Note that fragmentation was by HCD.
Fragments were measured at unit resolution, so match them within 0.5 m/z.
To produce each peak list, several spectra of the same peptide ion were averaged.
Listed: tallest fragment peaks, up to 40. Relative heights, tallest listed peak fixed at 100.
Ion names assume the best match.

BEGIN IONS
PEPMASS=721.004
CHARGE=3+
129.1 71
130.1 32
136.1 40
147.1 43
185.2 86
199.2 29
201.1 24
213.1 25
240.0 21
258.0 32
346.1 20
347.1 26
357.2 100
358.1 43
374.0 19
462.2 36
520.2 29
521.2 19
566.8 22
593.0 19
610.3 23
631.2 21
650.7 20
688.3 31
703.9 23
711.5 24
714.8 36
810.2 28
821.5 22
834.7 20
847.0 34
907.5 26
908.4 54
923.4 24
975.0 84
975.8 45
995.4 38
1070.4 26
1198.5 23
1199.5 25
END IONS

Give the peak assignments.
mz,ion
147.1,y_1 +K
347.1,y_3 +AE
462.2,y_4 +D
821.5,y_7 +LMD
908.4,y_8 +S
995.4,y_9 +S
566.8,y_10++ +H
610.3,y_11++ +S
975.0,y_17++
688.3,y_18+++ +I
213.1,b_2 +VI
129.1,y_1-H2O
185.2,a_2
650.7,y_12-H2O++ or y_17+++

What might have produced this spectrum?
{"VIDEEKEVSHSSLMDDAEK": "confident, 99%"}